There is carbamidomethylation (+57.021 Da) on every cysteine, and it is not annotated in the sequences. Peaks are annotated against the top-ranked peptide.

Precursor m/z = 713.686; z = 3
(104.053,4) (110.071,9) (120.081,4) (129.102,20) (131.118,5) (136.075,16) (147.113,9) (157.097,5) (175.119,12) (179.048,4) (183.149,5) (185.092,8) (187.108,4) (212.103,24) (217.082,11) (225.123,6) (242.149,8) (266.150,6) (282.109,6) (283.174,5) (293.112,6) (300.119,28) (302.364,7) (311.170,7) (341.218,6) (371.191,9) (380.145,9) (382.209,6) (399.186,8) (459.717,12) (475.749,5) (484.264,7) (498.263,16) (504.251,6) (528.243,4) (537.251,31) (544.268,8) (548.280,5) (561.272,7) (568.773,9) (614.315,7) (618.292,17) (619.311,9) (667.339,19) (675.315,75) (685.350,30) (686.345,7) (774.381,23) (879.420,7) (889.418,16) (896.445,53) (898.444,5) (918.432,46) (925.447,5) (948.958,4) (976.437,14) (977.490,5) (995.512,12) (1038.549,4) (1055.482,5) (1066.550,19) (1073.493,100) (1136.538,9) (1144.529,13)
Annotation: y1 at 175.119, y5 at 504.251, y6 at 561.272, y7 at 618.292, y8 at 675.315, y9 at 774.381, y10 at 889.418, y11 at 976.437, y12 at 1073.493, y12^2 at 537.251, y13 at 1144.529, b6 at 614.315, b7 at 685.350, b9 at 896.445, b10 at 995.512, b10^2 at 498.263, b11 at 1066.550, y12-H2O at 1055.482, y12-H2O^2 at 528.243, b7-H2O at 667.339, b9-NH3 at 879.420, a11 at 1038.549, internal-VG-CO at 129.102, internal-VG at 157.097, internal-PS at 185.092, internal-PN at 212.103, internal-TD at 217.082, internal-PSD-H2O at 282.109, internal-PSD at 300.119, internal-PNV at 311.170, internal-APNV at 382.209, internal-PSDV at 399.186, b7 isotope at 686.345
Best match: [Formyl]-IKTDGAAPNVAPSDVGGGGGTNR
Conf.: 0.80
Runners-up: IKT[Formyl]DGAAPNVAPSDVGGGGGTNR (prob. 0.05)
These differ only in where the modification sits.
Observed mass: 2138.036 Da

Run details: Species listed for the study: Mus musculus and Rattus norvegicus. Recorded for this sample: material: brain membrane fraction; treatment: none (input membranes); method: Q Exactive HF-X, HCD top25. Digested with trypsin. Note that fragmentation was by HCD.